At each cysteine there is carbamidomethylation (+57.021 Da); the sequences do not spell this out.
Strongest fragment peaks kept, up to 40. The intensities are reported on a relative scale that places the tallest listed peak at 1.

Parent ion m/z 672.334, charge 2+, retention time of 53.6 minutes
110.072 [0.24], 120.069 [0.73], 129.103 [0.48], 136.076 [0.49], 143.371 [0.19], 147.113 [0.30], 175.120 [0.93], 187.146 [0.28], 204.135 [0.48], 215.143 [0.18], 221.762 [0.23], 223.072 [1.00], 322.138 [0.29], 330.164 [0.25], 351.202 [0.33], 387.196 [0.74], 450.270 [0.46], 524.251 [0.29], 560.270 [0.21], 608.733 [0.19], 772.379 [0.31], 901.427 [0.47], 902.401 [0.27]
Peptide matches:
1) ITDIETFHPDR | confident, 99%
Formula: C59H90N16O20
Explained intensity: 40%
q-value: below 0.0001
Source protein: Signal recognition particle protein (ffh, A0A0H2ZM11)
Residues the ladder does not order: I1-T2, T6-F7, P9-D10
Marked peaks: 110.07 = Imm-H | 175.12 = y1 | 187.15 = a2 | 215.14 = b2 | 330.16 = b3 | 387.20 = y3 | 524.25 = y4 | 772.38 = y6 | 901.43 = y7

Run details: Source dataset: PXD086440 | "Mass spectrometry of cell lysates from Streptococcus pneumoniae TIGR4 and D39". Organisms in this study: Streptococcus pneumoniae TIGR4 and Streptococcus pneumoniae D39. Cell lysates of Streptococcus pneumoniae strains TIGR4, a TIGR4 prp deletion mutant and D39 were fractionated by size-exclusion chromatography to identify an unknown protease. Protein bands from SDS-PAGE of the collected fractions were excised and identified by LC-MS/MS. Experimental condition: strain: TIGR4; genotype: wild type; material: cell lysate; extract: size-exclusion fractions 4-5, >10 kDa, SDS-PAGE band. Peptides were produced with trypsin as the protease. Data acquired on Q Exactive HF.